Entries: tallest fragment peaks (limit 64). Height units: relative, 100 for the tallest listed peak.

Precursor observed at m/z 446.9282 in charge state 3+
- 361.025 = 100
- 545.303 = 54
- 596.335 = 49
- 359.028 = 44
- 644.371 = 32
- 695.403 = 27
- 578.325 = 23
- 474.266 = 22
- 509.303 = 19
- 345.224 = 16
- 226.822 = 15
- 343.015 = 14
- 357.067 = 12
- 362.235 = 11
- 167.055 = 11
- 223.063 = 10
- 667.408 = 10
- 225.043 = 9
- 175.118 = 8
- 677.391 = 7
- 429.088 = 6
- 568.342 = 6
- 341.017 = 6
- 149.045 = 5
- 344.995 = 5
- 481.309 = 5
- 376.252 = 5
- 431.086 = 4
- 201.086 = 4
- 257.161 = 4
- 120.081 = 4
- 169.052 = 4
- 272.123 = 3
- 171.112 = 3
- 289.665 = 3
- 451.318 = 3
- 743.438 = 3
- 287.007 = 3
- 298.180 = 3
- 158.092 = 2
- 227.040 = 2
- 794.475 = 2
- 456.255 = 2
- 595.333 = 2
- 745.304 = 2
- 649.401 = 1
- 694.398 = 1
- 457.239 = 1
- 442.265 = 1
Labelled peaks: 175.118 -> y1 +R, 345.224 -> y3 +AV, 474.266 -> y4 +E, 545.303 -> y5 +A, 644.371 -> y6 +V, 743.438 -> y7 +V, 362.235 -> b1 +[TMTpro]-G, 509.303 -> b2 +F, 596.335 -> b3 +S, 695.403 -> b4 +V, 794.475 -> b5 +V, 158.092 -> y1-NH3, 257.161 -> y2-NH3, 456.255 -> y4-H2O, 457.239 -> y4-NH3, 578.325 -> b3-H2O, 677.391 -> b4-H2O, 481.309 -> a2, 568.342 -> a3, 667.408 -> a4, 171.112 -> internal VA, 201.086 -> internal AE, 272.123 -> internal AEA, 120.081 -> immonium F
Interpretation: [TMTpro]-GFSVVAEAVR
ID confidence: 99%
Modified residues: a TMTpro tag on the N-terminus; Theoretical neutral mass: 1337.7628 Da; Mass error: -0.0 ppm; Matched intensity: 54%; Cleavages seen: 8 of 9; Source protein: Methyl-accepting chemotaxis protein (trg, Q6MJZ4); Protein's organism: Bdellovibrio bacteriovorus; Observed mass: 1337.763 Da; Stretches of unproven order: A8-V9

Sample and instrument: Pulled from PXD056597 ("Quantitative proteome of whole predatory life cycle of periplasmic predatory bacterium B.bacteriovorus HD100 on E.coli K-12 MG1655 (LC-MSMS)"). The biological source of the sample is Bdellovibrio bacteriovorus HD100. Experimental condition: strain: HD100 and K-12 MG1655; material: cell pellet; genotype: wild type; medium: Ca/HEPES buffer. Digestion: trypsin. Instrument of acquisition: Orbitrap Fusion Lumos.